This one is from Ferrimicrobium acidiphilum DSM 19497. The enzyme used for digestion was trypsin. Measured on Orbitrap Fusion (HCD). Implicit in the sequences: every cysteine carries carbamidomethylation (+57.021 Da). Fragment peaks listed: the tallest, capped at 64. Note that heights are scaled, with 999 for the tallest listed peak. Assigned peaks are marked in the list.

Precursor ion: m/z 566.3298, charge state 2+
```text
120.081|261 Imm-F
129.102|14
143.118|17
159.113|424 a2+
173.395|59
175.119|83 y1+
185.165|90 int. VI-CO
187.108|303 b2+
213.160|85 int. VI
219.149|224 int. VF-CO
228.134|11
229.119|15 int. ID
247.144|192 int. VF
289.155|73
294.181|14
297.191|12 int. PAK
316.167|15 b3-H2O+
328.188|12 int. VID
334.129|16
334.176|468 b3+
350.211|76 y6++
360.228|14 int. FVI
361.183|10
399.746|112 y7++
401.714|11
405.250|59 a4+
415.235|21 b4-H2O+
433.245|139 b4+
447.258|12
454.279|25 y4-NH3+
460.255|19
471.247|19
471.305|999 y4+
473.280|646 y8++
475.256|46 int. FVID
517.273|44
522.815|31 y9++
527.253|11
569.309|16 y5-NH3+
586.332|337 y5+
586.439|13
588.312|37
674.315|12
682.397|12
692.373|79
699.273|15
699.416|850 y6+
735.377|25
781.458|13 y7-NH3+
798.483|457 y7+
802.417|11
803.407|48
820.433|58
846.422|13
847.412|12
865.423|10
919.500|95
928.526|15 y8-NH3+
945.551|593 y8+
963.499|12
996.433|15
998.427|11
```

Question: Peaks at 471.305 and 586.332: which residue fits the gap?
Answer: A difference of 115.027 is observed; it matches aspartate (D), residue mass 115.027.

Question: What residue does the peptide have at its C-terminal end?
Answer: R (arginine).

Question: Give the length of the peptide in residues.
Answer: Its length is 10 residues.

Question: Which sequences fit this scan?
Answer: SVFVIDPAKR
Confidence: very strong, 99%

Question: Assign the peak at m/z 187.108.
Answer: What appears at m/z 187.108 is b2+, namely the first 2 residues (SV), charge 1+.

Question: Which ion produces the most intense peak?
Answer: The ion at m/z 471.305 is y4+, corresponding to the last 4 residues (PAKR), charge 1+.

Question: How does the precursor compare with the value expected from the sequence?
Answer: Calculated m/z 566.3297 implies an error of +0.2 ppm.